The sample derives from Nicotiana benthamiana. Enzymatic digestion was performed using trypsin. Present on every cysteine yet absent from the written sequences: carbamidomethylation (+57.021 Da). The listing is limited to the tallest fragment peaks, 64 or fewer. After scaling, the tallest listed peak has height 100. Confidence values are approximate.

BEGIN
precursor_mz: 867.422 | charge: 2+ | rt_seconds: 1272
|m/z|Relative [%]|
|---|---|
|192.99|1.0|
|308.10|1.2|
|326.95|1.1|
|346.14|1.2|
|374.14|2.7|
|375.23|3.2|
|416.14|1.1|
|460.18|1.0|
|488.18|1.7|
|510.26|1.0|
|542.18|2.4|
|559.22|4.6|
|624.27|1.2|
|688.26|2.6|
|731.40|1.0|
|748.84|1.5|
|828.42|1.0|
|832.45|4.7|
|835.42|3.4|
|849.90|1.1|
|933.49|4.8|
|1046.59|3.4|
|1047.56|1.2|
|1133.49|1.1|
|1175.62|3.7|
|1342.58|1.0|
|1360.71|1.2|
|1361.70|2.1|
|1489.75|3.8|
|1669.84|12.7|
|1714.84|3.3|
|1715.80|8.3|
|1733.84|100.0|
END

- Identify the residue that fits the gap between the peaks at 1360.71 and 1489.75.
  The spacing of 129.04 matches glutamate (E), whose residue mass is 129.04.

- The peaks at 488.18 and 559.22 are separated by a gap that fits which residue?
  Here the gap is 71.04, a match for alanine (A) with its residue mass of 71.04.

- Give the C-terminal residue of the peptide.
  R, arginine.

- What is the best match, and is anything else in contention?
  1. PM(+15.99)ENAELTTEQVLSR (99%)

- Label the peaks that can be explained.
  parent 1733.84
y8 933.49
y7 832.45
b5 559.22
y13 1489.75
y10 1175.62
parent-CH4SO++ 835.42
y9 1046.59
y3 375.23
b3 374.14
b6 688.26
b5-NH3 542.18
b4 488.18
b6-CH4SO 624.27
y12 1360.71
a3 346.14
a4 460.18
y6 731.40
b12-NH3 1342.58

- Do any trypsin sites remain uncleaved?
  No.

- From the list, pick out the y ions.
  y3, y6, y7, y8, y9, y10, y12 and y13.

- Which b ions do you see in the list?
  b3, b4, b5 and b6.